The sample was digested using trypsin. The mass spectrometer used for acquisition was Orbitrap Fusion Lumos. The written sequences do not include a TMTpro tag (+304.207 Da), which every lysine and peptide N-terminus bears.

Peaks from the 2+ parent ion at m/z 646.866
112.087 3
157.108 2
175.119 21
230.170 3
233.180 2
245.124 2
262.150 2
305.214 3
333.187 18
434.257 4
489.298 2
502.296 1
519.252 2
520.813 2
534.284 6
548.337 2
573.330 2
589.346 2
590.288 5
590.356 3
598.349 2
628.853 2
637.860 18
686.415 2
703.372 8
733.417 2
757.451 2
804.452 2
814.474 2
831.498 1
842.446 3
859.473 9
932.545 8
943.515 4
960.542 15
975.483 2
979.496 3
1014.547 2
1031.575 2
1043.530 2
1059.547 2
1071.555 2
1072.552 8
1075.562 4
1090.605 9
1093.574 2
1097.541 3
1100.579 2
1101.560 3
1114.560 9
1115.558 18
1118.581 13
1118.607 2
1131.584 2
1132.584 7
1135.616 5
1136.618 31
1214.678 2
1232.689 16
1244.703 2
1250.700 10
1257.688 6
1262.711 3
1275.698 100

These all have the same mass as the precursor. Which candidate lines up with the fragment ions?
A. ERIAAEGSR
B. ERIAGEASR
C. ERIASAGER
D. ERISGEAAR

Answer: B (ERIAGEASR). Ion types: b and y; matched: 10 for A, 13 for B, 9 for C and 7 for D.

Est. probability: 99%
Ions assigned:
175.119,y1
333.187,y3
637.860,precursor-H2O^2
960.542,b6
859.473,y8
932.545,a6
703.372,y7
590.288,y6
434.257,b1
943.515,b6-NH3
590.356,b2
112.087,immonium R-NH3
305.214,cleaved tag
842.446,y8-NH3
245.124,y2-NH3
1118.607,b8
573.330,b2-NH3
814.474,b5-NH3
262.150,y2
757.451,b4-NH3
686.415,b3-NH3
1031.575,b7
1014.547,b7-NH3
157.108,y1-H2O
519.252,y5
831.498,b5